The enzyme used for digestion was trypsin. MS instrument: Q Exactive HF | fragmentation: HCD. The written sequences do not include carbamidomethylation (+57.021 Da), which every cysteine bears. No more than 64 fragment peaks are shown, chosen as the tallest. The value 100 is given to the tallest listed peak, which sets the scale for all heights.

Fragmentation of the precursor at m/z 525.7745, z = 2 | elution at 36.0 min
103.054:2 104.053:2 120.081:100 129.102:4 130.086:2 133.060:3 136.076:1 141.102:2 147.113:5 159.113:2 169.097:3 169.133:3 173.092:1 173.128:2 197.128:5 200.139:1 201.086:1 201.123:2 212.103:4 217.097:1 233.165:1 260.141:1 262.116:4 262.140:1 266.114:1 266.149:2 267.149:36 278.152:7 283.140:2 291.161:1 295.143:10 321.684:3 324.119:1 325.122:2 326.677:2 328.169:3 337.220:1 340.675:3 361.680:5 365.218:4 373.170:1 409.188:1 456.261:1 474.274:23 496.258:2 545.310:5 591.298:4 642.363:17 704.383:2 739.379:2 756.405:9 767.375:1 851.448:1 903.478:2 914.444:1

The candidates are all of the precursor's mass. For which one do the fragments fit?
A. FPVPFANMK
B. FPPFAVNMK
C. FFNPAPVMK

Candidate C. Matched fragment ions of the b and y series: 3 for A, 3 for B and 10 for C.

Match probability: 0.99
Ion assignments: imm F = 120.081, a2 = 267.149, y4 = 474.274, y6 = 642.363, b2 = 295.143, y7 = 756.405, y2 = 278.152, internal PV = 197.128, y1 = 147.113, y5 = 545.310, internal NP = 212.103, internal FN = 262.116, internal PAPV = 365.218, y1-H2O = 129.102, internal PA = 169.097, internal PV-CO = 169.133, internal PVM = 328.169, y6²⁺ = 321.684, imm M = 104.053, y1-NH3 = 130.086, internal PAP = 266.149, internal NPA = 283.140, internal PAPVM = 496.258, y8 = 903.478, y7-NH3 = 739.379, internal PA-CO = 141.102, b3 = 409.188, y2-H2O = 260.141, y4-H2O = 456.261